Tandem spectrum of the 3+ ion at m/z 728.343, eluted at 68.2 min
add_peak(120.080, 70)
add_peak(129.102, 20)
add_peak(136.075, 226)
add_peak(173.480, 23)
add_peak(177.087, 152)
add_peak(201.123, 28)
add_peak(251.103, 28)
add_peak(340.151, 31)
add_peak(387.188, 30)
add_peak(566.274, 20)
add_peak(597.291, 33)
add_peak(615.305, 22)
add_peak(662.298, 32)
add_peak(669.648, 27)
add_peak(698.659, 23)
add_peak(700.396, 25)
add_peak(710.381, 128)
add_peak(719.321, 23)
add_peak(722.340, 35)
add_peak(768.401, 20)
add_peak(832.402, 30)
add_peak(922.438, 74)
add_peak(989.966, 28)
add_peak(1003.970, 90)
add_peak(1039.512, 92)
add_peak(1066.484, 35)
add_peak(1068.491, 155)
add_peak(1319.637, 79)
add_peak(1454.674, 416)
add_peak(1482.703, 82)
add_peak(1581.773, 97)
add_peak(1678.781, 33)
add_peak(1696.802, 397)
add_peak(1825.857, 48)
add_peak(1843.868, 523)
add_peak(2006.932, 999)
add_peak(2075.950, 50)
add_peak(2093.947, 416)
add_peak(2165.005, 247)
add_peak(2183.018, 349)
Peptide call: YTM[Oxidation]HLGLKSTGNYVDFYSA, probability 0.99
Modifications: oxidation on M3
Chemical formula: C99H143N23O31S
Explained intensity: 75%
Bond coverage: 10 of 18
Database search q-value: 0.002
Neutral mass: 2182.007 Da
Order taken from the database: Y1-L5, K8-N12
Identified fragments:
  2006.932 b17
  1843.868 b16
  2093.947 b18
  1696.802 b15
  2183.018 p
  136.075 imm Y
  177.087 y2
  1581.773 b14
  1003.970 b17++
  1482.703 b13
  1319.637 b12
  922.438 b16++
  120.080 imm F
  2075.950 b18-H2O
  1825.857 b16-H2O
  722.340 p-H2O+++
  1678.781 b15-H2O
  662.298 b5
  340.151 y3
  832.402 b7
  251.103 internal YS
  719.321 b6
  566.274 b10-NH3++
  768.401 b7-CH4SO

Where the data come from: The biological source of the sample is Homo sapiens. Recorded for this sample: run type: fraction series; strain: SK-N-MC expressing HLA-A*02:01; material: cells; health: Ewing sarcoma; treatment: untreated; extract: HLA class I peptides (bb7.2 immunoprecipitation); fraction: 8. The peptides went into the measurement without being digested by a protease. Instrument | Orbitrap Fusion.